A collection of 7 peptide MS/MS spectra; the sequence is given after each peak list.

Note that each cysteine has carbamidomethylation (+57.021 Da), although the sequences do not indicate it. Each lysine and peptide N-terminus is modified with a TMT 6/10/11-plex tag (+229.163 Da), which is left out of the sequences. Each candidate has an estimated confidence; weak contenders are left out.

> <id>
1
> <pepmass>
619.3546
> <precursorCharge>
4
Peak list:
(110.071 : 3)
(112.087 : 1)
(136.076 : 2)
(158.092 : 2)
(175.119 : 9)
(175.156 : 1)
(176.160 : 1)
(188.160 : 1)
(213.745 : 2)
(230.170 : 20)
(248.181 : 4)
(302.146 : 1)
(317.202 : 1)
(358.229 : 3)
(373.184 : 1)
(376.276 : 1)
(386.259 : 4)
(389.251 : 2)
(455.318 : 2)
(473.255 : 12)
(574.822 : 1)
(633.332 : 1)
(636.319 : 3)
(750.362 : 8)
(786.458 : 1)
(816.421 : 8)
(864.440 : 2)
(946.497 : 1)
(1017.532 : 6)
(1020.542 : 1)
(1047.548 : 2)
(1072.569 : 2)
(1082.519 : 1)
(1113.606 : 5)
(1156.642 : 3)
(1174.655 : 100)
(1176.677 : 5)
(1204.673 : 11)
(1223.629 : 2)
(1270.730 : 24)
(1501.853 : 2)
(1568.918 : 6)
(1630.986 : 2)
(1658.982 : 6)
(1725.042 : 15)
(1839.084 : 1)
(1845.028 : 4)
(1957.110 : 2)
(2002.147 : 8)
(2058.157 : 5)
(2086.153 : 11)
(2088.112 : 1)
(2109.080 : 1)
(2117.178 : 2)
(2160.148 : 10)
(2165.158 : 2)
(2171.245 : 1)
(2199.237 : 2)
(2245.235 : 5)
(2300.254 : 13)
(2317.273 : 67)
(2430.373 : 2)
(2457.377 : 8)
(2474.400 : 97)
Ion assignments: 2474.400: precursor, 1270.730: y9, 230.170: cleaved tag, 1725.042: y11, 473.255: b2, 2086.153: b12, 1204.673: b6, 175.119: y1, 816.421: y7, 750.362: b4, 2002.147: y13, 1658.982: b8, 2058.157: a12, 1176.677: a6, 636.319: b3, 1156.642: y8-NH3, 358.229: b1, 1630.986: a8, 136.076: imm(Y), 389.251: y3, 2117.178: y14, 2199.237: b13, 158.092: y1-NH3, 1957.110: b11, 2171.245: a13, 112.087: imm(R-NH3), 1839.084: y12
Putative peptide: QDYNPKPKPSNEITR, near certain, 99%
Calculated monoisotopic mass: 2473.3898 Da
Precursor error: -0.2 ppm
Backbone bonds with an ion: 10 of 14
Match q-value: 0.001
Observed mass: 2473.389 Da

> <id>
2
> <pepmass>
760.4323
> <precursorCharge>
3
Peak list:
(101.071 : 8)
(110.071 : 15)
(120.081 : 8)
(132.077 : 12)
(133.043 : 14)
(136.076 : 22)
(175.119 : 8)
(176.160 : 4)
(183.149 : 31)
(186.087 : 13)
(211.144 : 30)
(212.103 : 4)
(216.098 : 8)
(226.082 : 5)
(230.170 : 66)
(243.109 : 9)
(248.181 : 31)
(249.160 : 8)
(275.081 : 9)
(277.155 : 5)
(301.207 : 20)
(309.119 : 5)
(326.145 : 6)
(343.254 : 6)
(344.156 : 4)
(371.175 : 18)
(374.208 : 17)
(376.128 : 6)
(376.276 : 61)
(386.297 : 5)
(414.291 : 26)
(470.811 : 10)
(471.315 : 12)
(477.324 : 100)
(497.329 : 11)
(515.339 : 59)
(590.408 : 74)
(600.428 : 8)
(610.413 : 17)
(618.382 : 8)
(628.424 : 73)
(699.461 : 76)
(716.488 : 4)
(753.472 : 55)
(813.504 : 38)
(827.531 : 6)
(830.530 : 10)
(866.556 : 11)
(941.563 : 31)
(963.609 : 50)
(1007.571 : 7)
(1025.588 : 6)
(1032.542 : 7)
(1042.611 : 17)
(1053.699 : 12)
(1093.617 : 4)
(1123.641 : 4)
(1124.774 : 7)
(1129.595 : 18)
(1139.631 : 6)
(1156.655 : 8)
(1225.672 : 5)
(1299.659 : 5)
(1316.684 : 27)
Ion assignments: 477.324: y2, 699.461: b5, 590.408: y3, 628.424: b4, 230.170: cleaved tag, 376.276: y1, 515.339: b3, 753.472: y4, 963.609: y6, 813.504: b6, 183.149: internal PL-CO, 941.563: b7, 211.144: internal PL, 1316.684: b10, 414.291: b2, 136.076: imm(Y), 301.207: b1, 371.175: internal CPL, 610.413: b4-H2O, 1042.611: b8, 374.208: internal PLY, 133.043: imm(C(cam)), 186.087: internal AN, 497.329: b3-H2O, 866.556: y5, 275.081: internal NC, 243.109: internal NQ, 600.428: a4, 1156.655: b9, 249.160: internal LY-CO, 101.071: imm(Q), 216.098: internal TN, 1025.588: b8-NH3, 326.145: internal NQT-H2O, 1139.631: b9-NH3, 376.128: internal TNC, 1299.659: b10-NH3, 386.297: a2, 277.155: internal LY, 344.156: internal NQT, 1123.641: y7
Putative peptide: AITIANQTNCPLYITK, near certain, 99%
Calculated monoisotopic mass: 2278.2761 Da
Precursor error: -0.4 ppm
Backbone bonds with an ion: 15 of 15
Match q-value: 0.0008
Observed mass: 2278.275 Da

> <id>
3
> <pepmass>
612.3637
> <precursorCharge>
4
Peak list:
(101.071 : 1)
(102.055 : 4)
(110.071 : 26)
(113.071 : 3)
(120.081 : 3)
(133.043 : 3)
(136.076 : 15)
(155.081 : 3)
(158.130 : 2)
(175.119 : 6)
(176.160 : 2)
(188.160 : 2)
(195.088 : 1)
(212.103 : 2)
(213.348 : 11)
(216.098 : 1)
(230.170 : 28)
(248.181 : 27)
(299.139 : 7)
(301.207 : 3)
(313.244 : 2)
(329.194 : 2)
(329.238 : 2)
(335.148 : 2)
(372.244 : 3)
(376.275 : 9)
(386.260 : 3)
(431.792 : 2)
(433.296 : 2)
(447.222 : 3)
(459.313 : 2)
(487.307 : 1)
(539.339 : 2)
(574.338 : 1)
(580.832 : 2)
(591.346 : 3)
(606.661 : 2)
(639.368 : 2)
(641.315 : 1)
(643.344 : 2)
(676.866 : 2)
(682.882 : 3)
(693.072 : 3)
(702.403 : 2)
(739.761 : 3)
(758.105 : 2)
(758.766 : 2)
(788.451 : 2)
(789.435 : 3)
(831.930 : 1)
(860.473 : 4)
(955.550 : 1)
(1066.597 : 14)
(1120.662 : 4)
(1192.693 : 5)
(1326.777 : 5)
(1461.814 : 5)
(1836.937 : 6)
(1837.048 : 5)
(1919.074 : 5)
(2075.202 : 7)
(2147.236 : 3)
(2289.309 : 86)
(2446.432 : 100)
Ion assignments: 2446.432: precursor, 230.170: cleaved tag, 376.275: y1, 2075.202: y12, 1326.777: b9, 102.055: imm(E), 1120.662: y5, 301.207: b1, 372.244: b2, 431.792: y3++, 487.307: y2-H2O, 101.071: imm(Q), 574.338: y8+++
Putative peptide: AAPGSIKQDEEKEK, very likely, 90%
Calculated monoisotopic mass: 2445.4250 Da
Precursor error: +0.3 ppm
Backbone bonds with an ion: 6 of 13
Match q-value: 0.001
Observed mass: 2445.426 Da

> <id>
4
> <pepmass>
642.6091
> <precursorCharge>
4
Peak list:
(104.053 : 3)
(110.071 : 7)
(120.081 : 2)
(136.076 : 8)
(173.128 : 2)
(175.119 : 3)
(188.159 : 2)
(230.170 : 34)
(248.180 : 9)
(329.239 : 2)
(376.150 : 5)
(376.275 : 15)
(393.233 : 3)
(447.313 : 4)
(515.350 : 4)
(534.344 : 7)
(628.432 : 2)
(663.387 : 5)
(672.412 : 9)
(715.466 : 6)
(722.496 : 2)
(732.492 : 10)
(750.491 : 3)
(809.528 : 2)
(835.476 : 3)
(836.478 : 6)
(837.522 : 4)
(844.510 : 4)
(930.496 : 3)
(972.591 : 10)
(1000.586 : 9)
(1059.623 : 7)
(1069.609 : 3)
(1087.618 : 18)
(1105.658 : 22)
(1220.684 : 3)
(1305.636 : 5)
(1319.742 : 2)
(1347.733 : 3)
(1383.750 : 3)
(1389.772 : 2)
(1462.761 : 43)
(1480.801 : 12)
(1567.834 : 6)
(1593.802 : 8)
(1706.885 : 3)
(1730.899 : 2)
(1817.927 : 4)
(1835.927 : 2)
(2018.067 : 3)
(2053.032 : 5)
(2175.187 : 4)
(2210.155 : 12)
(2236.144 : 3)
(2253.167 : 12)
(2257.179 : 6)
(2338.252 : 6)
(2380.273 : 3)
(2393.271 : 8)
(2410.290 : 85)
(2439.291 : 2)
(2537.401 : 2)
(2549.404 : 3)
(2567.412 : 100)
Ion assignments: 2567.412: precursor, 1462.761: b8, 230.170: cleaved tag, 1105.658: y7, 1087.618: b5, 376.275: y1, 1480.801: y10, 732.492: y4, 972.591: a4, 1000.586: b4, 136.076: imm(Y), 1593.802: b9, 1059.623: a5, 1567.834: y11, 715.466: y4-NH3, 376.150: internal PYD, 1817.927: y13, 515.350: y2-NH3, 837.522: b3, 2175.187: y14, 844.510: y5-NH3, 1383.750: y9, 1220.684: y8, 104.053: imm(M), 1347.733: b7, 750.491: b2, 1706.885: b10, 393.233: b1, 1069.609: b5-H2O, 1730.899: y12, 722.496: a2, 809.528: a3, 1835.927: b11, 1319.742: a7, 628.432: y3-NH3
Putative peptide: YKSYSPYDMLESIRK, near certain, 99%
Calculated monoisotopic mass: 2566.4074 Da
Precursor error: -0.0 ppm
Backbone bonds with an ion: 12 of 14
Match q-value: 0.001
Observed mass: 2566.407 Da

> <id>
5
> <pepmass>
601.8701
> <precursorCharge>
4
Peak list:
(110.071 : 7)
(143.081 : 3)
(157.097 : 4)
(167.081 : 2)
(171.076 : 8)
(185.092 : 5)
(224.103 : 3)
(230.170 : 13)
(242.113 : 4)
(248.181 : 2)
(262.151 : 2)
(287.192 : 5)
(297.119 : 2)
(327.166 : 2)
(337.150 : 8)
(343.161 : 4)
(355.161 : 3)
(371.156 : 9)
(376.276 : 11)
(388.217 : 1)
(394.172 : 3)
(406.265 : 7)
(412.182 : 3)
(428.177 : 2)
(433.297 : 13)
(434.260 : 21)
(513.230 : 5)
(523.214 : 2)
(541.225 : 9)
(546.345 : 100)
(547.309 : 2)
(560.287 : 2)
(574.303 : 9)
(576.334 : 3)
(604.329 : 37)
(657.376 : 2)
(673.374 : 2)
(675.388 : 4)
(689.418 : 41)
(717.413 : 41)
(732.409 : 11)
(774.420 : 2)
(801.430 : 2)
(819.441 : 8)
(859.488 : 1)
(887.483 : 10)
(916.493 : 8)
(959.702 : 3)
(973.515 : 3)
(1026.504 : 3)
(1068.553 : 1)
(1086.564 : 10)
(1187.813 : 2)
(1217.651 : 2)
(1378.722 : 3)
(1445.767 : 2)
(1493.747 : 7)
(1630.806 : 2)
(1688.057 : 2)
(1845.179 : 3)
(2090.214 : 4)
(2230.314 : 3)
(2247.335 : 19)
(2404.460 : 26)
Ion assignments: 2404.460: precursor, 230.170: cleaved tag, 376.276: y1, 1845.179: y10, 959.702: y4, 560.287: b3, 1217.651: b7, 1445.767: b9, 1187.813: y6
Putative peptide: NTDGKQDLDKLIK, very likely, 90%
Calculated monoisotopic mass: 2403.4508 Da
Precursor error: +0.2 ppm
Backbone bonds with an ion: 4 of 12
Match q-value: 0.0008
Observed mass: 2403.451 Da

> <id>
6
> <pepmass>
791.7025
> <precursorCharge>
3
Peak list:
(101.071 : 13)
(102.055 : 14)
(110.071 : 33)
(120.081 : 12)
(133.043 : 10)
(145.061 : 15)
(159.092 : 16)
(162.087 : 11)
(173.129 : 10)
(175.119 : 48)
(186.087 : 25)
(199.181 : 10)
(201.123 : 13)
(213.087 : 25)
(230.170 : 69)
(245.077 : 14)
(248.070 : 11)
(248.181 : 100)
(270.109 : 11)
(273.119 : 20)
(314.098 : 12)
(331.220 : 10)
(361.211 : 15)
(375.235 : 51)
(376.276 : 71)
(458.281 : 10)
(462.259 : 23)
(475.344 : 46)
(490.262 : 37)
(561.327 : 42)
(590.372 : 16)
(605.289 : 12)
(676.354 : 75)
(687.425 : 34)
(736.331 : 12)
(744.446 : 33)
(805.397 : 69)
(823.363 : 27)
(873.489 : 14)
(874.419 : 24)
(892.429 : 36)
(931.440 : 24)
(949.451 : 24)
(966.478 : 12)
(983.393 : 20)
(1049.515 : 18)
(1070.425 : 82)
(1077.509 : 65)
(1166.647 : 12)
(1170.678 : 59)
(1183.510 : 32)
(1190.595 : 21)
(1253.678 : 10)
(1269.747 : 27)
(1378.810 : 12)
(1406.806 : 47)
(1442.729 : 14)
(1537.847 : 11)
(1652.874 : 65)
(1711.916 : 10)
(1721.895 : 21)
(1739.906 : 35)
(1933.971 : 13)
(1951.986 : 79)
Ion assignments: 1070.425: y9, 676.354: b4, 230.170: cleaved tag, 805.397: b5, 1077.509: b8, 375.235: y3, 175.119: y1, 561.327: b3, 490.262: y4, 892.429: b6, 1183.510: y10, 823.363: y7, 874.419: b6-H2O, 931.440: b7-H2O, 949.451: b7, 462.259: b2, 1190.595: b9, 983.393: y8, 273.119: internal SGQ, 1049.515: a8, 361.211: b1, 102.055: imm(E), 101.071: imm(Q), 605.289: y5, 736.331: y6, 133.043: imm(C(cam))
Putative peptide: MTVDESGQLISCSMDDTVR, near certain, 99%
Calculated monoisotopic mass: 2372.0861 Da
Precursor error: -0.2 ppm
Backbone bonds with an ion: 17 of 18
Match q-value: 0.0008
Observed mass: 2372.086 Da

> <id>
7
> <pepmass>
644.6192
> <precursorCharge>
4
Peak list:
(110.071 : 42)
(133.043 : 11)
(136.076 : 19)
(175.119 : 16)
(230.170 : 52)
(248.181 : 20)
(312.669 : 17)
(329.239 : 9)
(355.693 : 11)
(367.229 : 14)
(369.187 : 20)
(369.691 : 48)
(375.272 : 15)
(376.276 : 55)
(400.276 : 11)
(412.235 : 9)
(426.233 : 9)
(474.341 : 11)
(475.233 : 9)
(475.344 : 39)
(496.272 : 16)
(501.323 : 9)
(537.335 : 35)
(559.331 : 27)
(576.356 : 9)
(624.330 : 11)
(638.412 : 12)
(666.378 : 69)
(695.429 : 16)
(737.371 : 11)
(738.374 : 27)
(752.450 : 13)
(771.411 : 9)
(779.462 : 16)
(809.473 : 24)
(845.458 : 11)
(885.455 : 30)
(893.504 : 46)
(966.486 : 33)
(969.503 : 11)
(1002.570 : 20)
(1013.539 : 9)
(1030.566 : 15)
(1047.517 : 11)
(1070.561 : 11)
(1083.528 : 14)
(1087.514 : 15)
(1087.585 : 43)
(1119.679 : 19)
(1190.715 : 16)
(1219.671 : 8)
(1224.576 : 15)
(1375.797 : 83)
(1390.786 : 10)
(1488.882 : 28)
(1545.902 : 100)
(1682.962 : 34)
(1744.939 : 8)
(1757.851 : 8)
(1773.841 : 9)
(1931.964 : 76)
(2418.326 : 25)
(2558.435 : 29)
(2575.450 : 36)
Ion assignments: 1545.902: y11, 1375.797: y9, 666.378: b4, 376.276: y1, 230.170: cleaved tag, 893.504: b6, 1087.585: b8, 110.071: imm(H), 2575.450: precursor, 537.335: b3, 1682.962: y12, 1488.882: y10, 559.331: y3-NH3, 1002.570: a7, 1119.679: y6, 779.462: b5, 1190.715: y7, 1030.566: b7, 400.276: b2, 1070.561: b8-NH3, 1013.539: b7-NH3, 576.356: y3, 329.239: b1
Putative peptide: VAHEINHGIGQAGKEAEK, near certain, 99%
Calculated monoisotopic mass: 2574.4487 Da
Precursor error: -0.4 ppm
Backbone bonds with an ion: 13 of 17
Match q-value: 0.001
Observed mass: 2574.448 Da

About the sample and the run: In terms of species, the sample is from Homo sapiens. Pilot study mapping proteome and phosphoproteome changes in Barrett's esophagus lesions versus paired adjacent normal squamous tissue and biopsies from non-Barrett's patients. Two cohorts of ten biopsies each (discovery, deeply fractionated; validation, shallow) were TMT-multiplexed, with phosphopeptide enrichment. Proteins were proteolysed with trypsin. The mass spectrometer was Q Exactive HF-X. Fragment m/z values are singly charged equivalents where a charge could be assigned, and as recorded otherwise.